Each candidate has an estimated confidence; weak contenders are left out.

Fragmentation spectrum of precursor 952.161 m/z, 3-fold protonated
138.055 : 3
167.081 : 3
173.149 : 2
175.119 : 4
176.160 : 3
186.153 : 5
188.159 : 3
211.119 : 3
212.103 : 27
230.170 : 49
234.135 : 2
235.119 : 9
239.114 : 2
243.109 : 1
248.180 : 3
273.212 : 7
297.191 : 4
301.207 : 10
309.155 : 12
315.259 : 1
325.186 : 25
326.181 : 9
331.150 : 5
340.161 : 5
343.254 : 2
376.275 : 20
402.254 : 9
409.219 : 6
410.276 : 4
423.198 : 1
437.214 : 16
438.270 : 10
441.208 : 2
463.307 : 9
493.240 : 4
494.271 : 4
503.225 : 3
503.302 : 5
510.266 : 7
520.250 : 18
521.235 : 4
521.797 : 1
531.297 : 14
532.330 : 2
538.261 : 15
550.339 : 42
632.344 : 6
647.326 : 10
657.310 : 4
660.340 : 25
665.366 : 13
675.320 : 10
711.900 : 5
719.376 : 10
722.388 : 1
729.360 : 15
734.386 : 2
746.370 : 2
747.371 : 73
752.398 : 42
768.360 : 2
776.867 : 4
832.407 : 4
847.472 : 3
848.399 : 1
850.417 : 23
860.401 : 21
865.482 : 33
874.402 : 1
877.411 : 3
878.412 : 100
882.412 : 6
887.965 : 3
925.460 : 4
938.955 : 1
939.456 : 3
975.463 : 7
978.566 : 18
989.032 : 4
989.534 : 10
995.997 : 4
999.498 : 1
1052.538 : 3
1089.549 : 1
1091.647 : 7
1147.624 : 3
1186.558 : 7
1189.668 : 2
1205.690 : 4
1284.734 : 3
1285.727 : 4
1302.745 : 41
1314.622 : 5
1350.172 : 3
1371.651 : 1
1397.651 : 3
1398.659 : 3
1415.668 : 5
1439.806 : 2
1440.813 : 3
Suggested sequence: [TMT6plex]-ATEESMPPNQTHPNLLISDSSK[TMT6plex]
Confidence in the match: near certain, 99%
Modifications: a TMT 6/10/11-plex tag on the N-terminus and a TMT 6/10/11-plex tag on K22; Formula: C116[13C]8H202N30[15N]2O42S; Explained intensity: 83%; Bond coverage: 20 of 21; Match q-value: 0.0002; Precursor neutral mass: 2853.461 Da; Residues whose order the peaks leave open: P8-N9
Identified fragments: 878.412: b6, 747.371: b5, 230.170: tag ion, 550.339: y3, 752.398: y5, 1302.745: y10, 865.482: y6, 212.103: internal PN, 325.186: internal PNL, 660.340: b4, 850.417: a6, 860.401: b6-18, 376.275: y1, 978.566: y7, 437.214: internal PPNQ, 538.261: internal PPNQT, 729.360: b5-18, 531.297: b3, 665.366: y4, 309.155: internal PPN, 301.207: b1, 719.376: a5, 675.320: internal PPNQTH, 438.270: internal PNLL, 463.307: y2, 402.254: b2, 235.119: internal HP, 1091.647: y8, 273.212: a1, 1186.558: b9, 975.463: b7, 632.344: a4, 882.412: b14^2+, 1314.622: b10, 1415.668: b11, 340.161: internal PNQ, 503.302: a3, 1285.727: y10-17, 1205.690: y9, 989.032: y16^2+, 776.867: b12^2+, 1398.659: b11-18 M+1, 1397.651: b11-18, 211.119: internal TH-28, 939.456: b15^2+ M+1, 847.472: y6-18, 1284.734: y10-18, 532.330: y3-18, 239.114: internal TH, 441.208: internal PNQT, 1439.806: y11, 734.386: y5-18, 243.109: internal NQ, 938.955: b15^2+, 1089.549: y18-17^2+

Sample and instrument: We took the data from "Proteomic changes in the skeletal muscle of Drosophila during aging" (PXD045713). The sample comes from Drosophila melanogaster. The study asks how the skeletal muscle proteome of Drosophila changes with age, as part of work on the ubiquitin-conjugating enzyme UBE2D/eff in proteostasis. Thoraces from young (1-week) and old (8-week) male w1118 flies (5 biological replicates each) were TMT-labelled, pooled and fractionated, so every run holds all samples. Recorded for this sample: run type: fraction series; strain: w1118; material: thorax (skeletal muscle), male; mixed conditions: age 1 week and 8 weeks; fraction: 10. The proteins underwent trypsin digestion. How were the spectra acquired? On Orbitrap Fusion, using HCD.